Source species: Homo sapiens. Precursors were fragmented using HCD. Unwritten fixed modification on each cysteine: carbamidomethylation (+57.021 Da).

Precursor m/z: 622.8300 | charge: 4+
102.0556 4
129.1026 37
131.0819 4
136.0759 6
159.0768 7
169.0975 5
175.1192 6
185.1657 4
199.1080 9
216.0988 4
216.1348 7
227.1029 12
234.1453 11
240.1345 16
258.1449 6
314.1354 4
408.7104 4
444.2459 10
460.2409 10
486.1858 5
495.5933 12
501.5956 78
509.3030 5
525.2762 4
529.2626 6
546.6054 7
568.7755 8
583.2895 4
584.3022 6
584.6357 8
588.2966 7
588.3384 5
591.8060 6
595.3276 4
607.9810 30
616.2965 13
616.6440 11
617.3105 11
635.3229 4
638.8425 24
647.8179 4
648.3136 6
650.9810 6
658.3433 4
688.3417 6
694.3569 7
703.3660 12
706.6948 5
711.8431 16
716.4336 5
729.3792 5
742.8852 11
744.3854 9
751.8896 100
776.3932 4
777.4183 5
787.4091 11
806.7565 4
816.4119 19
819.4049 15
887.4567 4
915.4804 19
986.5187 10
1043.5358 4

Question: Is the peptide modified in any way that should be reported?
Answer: None.

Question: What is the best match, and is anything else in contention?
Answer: ASVLSKDDVAPESGDTTVKKPESK, probability 90%

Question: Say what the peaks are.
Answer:
102.0556 → immonium E
129.1026 → y1-H2O+
131.0819 → a2+
159.0768 → b2+
169.0975 → internal AP
199.1080 → internal PE-CO
216.1348 → y2-H2O+
227.1029 → internal PE
234.1453 → y2+
240.1345 → b3-H2O+
258.1449 → b3+
314.1354 → internal PES
408.7104 → b8++
444.2459 → internal LSKD
460.2409 → y4+
486.1858 → internal PESGD
501.5956 → y14+++
509.3030 → y9++
525.2762 → y15+++
588.3384 → y5+
595.3276 → y11++
638.8425 → y12++
694.3569 → y13-H2O++
703.3660 → y13++
706.6948 → y20+++
716.4336 → y6+
742.8852 → y14-H2O++
744.3854 → y21+++
751.8896 → y14++
777.4183 → y22+++
787.4091 → y15++
816.4119 → b8+
915.4804 → b9+
986.5187 → b10+